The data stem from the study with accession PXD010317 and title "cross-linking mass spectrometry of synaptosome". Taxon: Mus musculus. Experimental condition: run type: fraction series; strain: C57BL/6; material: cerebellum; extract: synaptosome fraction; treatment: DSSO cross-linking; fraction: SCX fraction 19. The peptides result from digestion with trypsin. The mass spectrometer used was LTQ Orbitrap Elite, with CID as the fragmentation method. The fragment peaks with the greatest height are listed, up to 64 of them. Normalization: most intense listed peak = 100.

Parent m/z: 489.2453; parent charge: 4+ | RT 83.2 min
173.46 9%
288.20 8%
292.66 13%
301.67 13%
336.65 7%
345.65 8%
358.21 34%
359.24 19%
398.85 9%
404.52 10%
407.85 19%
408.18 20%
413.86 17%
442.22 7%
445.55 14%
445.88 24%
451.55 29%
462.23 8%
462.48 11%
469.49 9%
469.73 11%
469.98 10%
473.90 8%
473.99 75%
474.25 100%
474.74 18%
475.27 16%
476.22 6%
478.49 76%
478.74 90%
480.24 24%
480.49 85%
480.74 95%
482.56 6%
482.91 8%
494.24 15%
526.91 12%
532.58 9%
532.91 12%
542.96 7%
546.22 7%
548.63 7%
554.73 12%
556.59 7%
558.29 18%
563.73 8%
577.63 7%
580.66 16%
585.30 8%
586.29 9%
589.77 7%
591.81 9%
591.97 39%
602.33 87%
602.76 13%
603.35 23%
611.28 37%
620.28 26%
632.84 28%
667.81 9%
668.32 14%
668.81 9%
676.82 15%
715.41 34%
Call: (+43.01)-HTPSSHPDHSLLQDALR (prob. 75%)
Observed mass: 1952.952 Da
Marked peaks: 288.20 [y2]; 292.66 [y5-18^2]; 301.67 [y5^2]; 336.65 [b6-18^2]; 345.65 [b6^2]; 358.21 [y6^2]; 359.24 [y3]; 413.86 [b11^3]; 451.55 [b12^3]; 494.24 [b13^3]; 532.58 [b14^3]; 532.91 [b14^3 iso1]; 554.73 [b10-18^2]; 558.29 [y15^3]; 563.73 [b10^2]; 585.30 [y5-17]; 591.97 [y16^3]; 602.33 [y5]; 611.28 [b11-18^2]; 620.28 [b11^2]; 632.84 [y11^2]; 667.81 [b12-18^2]; 668.32 [b12-18^2 iso1]; 676.82 [b12^2]; 715.41 [y6]